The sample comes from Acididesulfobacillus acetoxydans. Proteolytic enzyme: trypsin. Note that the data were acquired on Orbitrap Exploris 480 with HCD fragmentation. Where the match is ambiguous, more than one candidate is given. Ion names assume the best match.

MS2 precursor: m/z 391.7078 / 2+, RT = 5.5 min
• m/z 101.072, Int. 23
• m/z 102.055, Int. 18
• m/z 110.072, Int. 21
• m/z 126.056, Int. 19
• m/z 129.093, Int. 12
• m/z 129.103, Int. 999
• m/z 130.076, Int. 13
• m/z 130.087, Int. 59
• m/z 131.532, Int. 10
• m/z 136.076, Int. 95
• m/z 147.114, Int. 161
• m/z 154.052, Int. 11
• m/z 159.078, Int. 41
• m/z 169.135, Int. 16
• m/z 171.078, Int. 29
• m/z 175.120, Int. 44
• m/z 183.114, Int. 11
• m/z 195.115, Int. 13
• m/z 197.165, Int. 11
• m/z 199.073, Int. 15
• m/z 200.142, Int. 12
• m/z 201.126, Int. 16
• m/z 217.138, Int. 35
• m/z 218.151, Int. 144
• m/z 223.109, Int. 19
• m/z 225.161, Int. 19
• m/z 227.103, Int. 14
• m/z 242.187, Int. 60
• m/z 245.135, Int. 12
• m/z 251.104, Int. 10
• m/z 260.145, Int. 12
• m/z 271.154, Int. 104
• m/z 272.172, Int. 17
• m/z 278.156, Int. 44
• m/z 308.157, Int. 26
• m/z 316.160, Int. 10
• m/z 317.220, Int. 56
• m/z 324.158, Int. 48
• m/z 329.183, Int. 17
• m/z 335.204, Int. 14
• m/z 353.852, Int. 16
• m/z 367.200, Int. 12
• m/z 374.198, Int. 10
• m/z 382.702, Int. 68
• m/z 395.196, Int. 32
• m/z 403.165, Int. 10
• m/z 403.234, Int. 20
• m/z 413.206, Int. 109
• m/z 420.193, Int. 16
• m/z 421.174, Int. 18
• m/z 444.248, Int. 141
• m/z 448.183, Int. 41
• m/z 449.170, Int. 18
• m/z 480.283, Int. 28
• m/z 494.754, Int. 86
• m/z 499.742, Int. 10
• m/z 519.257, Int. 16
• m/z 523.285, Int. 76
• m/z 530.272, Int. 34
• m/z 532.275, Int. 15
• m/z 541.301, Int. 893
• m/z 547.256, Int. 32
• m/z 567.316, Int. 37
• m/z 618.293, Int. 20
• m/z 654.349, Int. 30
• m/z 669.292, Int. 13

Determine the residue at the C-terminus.
K (lysine).

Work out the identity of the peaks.
| m/z | ion |
|---|---|
| 147.114 | y1 +K |
| 218.151 | y2 +A |
| 317.220 | y3 +V |
| 480.283 | y4 +Y |
| 567.316 | y5 +S |
| 654.349 | y6 +S |
| 129.103 | y1-H2O |
| 130.087 | y1-NH3 |
| 200.142 | y2-H2O |
| 201.126 | y2-NH3 |
| 199.073 | b2-NH3 |
| 448.183 | b4-H2O |
| 449.170 | b4-NH3 |
| 547.256 | b5-H2O |
| 618.293 | b6-H2O |
| 101.072 | a1 |
| 382.702 | precursor-H2O++ |
| 136.076 | Imm-Y |

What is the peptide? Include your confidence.
QSSYVAK
Confidence in the match: confident, 99%

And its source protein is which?
D-glucuronyl C5-epimerase domain protein (DEACI_0252, A0A8S0XAA2), residues 319 to 325.

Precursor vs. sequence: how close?
A theoretical m/z of 391.7058 puts the error at +5.1 ppm.

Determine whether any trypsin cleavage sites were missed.
Zero missed sites.